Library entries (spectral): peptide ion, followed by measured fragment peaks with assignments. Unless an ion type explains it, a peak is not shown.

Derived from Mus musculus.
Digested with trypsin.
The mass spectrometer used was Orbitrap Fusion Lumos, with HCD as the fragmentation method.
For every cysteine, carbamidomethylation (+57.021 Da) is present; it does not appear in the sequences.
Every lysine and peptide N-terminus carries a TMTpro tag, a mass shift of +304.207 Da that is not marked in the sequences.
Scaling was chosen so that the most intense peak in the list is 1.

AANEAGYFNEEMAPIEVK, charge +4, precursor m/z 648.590
102.06;0.13 E immonium,
104.05;0.04 M immonium,
120.08;0.20 F immonium,
136.08;0.54 Y immonium,
183.15;0.29 int. PI-CO,
211.14;0.16 int. PI,
226.08;0.05 int. NE-H2O,
244.09;0.15 int. NE,
259.09;0.05 int. EE,
262.12;0.08 int. FN,
305.22;0.10 cleaved tag,
340.19;0.20 int. PIE,
373.14;0.13 int. NEE,
376.25;0.18 b1,
391.16;0.07 int. FNE,
445.29;0.15 y5++,
447.29;0.18 b2,
451.32;1.00 y1,
520.20;0.05 int. FNEE,
550.39;0.54 y2,
561.33;0.38 b3,
661.42;0.09 y3-H2O,
662.38;0.05 a4,
679.43;0.51 y3,
690.38;0.43 b4,
761.41;0.27 b5,
792.52;0.12 y4,
800.43;0.04 b6-H2O,
801.41;0.04 b6-NH3,
818.44;0.74 b6,
889.57;0.45 y5,
953.50;0.09 a7,
960.61;0.07 y6,
963.49;0.03 b7-H2O,
981.50;0.36 b7,
1128.57;0.14 b8
Assignment confidence: very strong, 99%

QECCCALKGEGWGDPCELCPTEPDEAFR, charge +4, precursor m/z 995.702
159.09;0.06 W immonium,
175.12;0.13 y1,
213.09;0.04 int. DP,
230.10;0.09 int. PC-CO,
258.09;0.19 int. PC,
290.08;0.06 int. EC,
305.21;0.11 cleaved tag,
310.14;0.06 int. PTE-H2O,
328.15;0.04 int. PTE,
342.13;0.06 int. EPD,
359.14;0.07 int. WGD,
387.13;0.28 int. PCE,
393.22;0.12 y3,
403.16;0.04 int. CEL,
413.17;0.05 int. PDEA,
433.27;0.10 b1,
500.22;0.09 int. PCEL,
522.27;0.24 y4,
531.25;0.08 y9++,
562.32;0.08 b2,
619.38;0.04 int. KGE,
722.35;0.06 b3,
734.35;0.59 y6,
829.92;0.36 b8++,
858.43;0.07 b9++,
863.39;0.10 y7,
922.95;0.19 b10++,
951.46;0.16 b11++,
964.44;0.12 y8,
1042.41;0.07 b5,
1043.48;0.09 y9-H2O,
1044.50;0.11 b12++,
1061.49;1.00 y9,
1073.01;0.09 b13++,
1113.44;0.11 b6,
1122.02;0.04 b14-NH3++,
1130.53;0.39 b14++,
1203.52;0.05 y10-H2O,
1221.52;0.31 y10,
1226.53;0.08 b7,
1334.60;0.08 y11
Assignment confidence: very strong, 99%

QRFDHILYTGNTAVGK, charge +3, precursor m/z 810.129
110.07;0.08 H immonium,
120.08;0.09 F immonium,
136.08;0.26 Y immonium,
305.21;0.17 cleaved tag,
426.24;0.55 b4++,
451.32;0.30 y1,
486.26;0.12 b5-NH3++,
494.77;0.53 b5++,
508.34;1.00 y2,
551.31;0.38 b6++,
607.41;0.51 y3,
607.85;0.62 b7++,
678.45;0.40 y4,
680.87;0.09 b8-NH3++,
689.38;0.34 b8++,
730.91;0.09 b9-H2O++,
739.91;0.24 b9++,
779.49;0.23 y5,
804.45;0.10 p-NH3+++,
825.44;0.30 b11++,
834.44;0.10 b4-NH3,
851.47;0.58 b4,
866.96;0.27 b12-H2O++,
875.97;0.22 b12++,
902.48;0.14 b13-H2O++,
950.56;0.19 y7,
988.52;0.23 b5,
1051.61;0.09 y8,
1073.62;0.11 a6,
1101.61;0.11 b6,
1186.70;0.14 a7,
1214.69;0.18 b7
Assignment confidence: very strong, 98%

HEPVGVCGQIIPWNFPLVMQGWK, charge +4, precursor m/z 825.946
110.07;0.08 H immonium,
120.08;0.34 F immonium,
159.09;0.26 W immonium,
183.15;0.27 int. IP-CO,
211.14;0.35 int. IP,
256.14;0.16 int. PW-CO,
260.11;0.09 int. VC,
284.14;0.33 int. PW,
286.16;0.08 b2++,
305.21;0.18 cleaved tag,
310.21;0.17 int. PLV,
346.12;0.17 int. CGQ,
384.22;0.09 b4++,
398.18;0.63 int. PWN,
412.73;0.18 b5++,
442.27;0.20 b1,
451.32;1.00 y1,
462.27;0.14 b6++,
542.28;0.18 b7++,
545.25;0.38 int. PWNF,
571.32;0.44 b2,
634.82;0.92 b9++,
637.40;0.28 y2,
691.37;0.74 b10++,
694.42;0.84 y3,
747.91;0.39 b11++,
767.44;0.19 b4,
805.46;0.18 y4-NH3,
822.48;0.23 y4,
923.53;0.26 b6,
953.52;0.32 y5,
1052.59;0.09 y6,
1268.65;0.10 b9,
1381.72;0.14 b10,
1494.80;0.21 b11,
1495.81;0.30 b11 iso1
Assignment confidence: very strong, 99%